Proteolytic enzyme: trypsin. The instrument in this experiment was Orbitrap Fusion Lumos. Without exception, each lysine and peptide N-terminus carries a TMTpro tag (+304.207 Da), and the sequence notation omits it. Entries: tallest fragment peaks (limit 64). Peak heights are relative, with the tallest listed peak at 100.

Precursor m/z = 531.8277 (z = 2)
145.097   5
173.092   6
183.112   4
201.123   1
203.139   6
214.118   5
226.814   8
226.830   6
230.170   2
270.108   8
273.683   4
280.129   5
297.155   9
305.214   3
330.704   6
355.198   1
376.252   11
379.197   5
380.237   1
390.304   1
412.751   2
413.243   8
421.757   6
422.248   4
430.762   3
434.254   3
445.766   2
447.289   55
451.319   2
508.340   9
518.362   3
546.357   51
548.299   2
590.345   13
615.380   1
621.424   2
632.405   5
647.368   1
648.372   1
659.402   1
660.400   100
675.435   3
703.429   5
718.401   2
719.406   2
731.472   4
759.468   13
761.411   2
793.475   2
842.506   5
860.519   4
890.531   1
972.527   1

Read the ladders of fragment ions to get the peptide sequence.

Neutral precursor mass: 1061.641 Da, from m/z 531.8277 at charge 2+.

b ions: N-terminus first, starting mass one proton (1.007):
b1 376.252: +375.245 = A with the terminal +304.21
b2 447.289: +71.037 = A
b3 546.357: +99.068 = V
b4 660.400: +114.043 = N
b5 759.468: +99.068 = V
b6 860.519: +101.051 = T
Interval from the last b ion to the full peptide (MH+ less H2O): 184.12 = a gap (could be A + L/I, in either order)

What the steps support is AAVNVT<184.12>; they leave the rest open.

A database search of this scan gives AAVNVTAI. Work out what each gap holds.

AI weighs 184.121, for the gap of 184.12.
Its calculated mass is 1061.641 Da, and the precursor gives 1061.641.

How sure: 0.99
Interpreted peaks:
- int. TA-CO, 145.097
- int. TA, 173.092
- int. VT-H2O, 183.112
- int. VT, 201.123
- y2, 203.139
- int. VN, 214.118
- tag ion, 305.214
- b1, 376.252
- b2, 447.289
- a3, 518.362
- b3, 546.357
- a4, 632.405
- b4, 660.400
- a5, 731.472
- b5, 759.468
- b6-H2O, 842.506
- b6, 860.519